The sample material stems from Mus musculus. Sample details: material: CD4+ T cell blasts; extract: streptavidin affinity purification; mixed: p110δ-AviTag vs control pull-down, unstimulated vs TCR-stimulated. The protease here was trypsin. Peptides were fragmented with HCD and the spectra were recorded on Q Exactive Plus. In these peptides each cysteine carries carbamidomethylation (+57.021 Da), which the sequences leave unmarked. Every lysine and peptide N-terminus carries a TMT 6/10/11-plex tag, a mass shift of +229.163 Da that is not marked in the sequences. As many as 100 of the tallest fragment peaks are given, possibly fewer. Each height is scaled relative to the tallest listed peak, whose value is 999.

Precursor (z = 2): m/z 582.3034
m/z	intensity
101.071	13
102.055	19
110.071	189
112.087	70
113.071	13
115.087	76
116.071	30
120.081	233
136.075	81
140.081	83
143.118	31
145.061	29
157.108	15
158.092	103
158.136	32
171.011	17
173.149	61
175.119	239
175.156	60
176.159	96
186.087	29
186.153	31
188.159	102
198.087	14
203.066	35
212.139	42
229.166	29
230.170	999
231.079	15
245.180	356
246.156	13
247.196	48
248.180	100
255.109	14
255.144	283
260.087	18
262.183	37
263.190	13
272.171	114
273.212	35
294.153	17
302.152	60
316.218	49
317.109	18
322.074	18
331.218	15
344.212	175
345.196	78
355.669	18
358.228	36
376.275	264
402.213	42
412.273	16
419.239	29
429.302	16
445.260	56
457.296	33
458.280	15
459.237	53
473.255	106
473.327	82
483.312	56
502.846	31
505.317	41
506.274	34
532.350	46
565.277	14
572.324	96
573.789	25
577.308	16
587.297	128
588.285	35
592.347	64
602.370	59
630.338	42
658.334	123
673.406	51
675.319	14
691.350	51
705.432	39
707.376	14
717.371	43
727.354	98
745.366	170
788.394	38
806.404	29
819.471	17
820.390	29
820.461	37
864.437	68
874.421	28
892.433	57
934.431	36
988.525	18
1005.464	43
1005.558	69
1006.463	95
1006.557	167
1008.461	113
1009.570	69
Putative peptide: NENASFPR
Confidence in the match: confident
Formula: C47[13C]4H79N14[15N]O16; Theoretical neutral mass: 1162.5934 Da; Backbone bonds with an ion: 7 of 7; From protein: Reticulon-4 (Rtn4, Q99P72); Position in protein: 422-429; Measured neutral mass: 1162.592 Da
Assignments: y1 175.119, y2 272.171, y3 419.239, y4 506.274, y5 577.308, y6 691.350, y7 820.390, b1 344.212, b2 473.255, b3 587.297, b4 658.334, b5 745.366, b6 892.433, y1-H2O 157.108, y1-NH3 158.092, y2-NH3 255.144, y3-NH3 402.213, b5-H2O 727.354, b6-H2O 874.421, a1 316.218, a2 445.260, a4 630.338, a5 717.371, a6 864.437, prec-NH3 2+ 573.789, immonium E 102.055, immonium R-NH3 112.087, immonium F 120.081, intact tag 230.170